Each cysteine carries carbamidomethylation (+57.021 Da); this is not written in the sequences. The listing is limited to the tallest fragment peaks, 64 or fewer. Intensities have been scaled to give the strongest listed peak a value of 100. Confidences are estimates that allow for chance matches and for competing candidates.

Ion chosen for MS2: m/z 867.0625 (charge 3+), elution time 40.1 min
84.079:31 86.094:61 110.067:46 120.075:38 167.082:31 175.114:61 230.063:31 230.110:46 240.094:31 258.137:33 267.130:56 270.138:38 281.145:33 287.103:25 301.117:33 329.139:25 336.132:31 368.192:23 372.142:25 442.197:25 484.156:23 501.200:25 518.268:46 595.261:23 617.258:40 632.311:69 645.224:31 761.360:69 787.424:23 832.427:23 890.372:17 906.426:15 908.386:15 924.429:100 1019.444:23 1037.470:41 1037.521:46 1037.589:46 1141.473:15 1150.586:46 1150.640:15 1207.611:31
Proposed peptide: ACNDGVSEGCTQLGIIYENGQGTR
ID confidence: 90%
Chemical formula: C104H167N33O41S2; Monoisotopic mass: 2598.1439 Da; Precursor error: +8.4 ppm; Matched intensity: 40%; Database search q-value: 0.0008; Protein match: Putative beta-lactamase HcpE (hcpE, O25021); Protein positions: 53-76
Assigned peaks:
86.094,L/I immonium
175.114,y1
287.103,internal NDG
301.117,internal ENG
518.268,y5
632.311,y6
761.360,y7
906.426,y8-H2O
924.429,y8
1037.521,y9
1150.586,y10
1207.611,y11

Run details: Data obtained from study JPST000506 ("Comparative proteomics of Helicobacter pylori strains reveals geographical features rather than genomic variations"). Sample conditions: organism: Helicobacter pylori. Enzyme used for proteolysis: trypsin.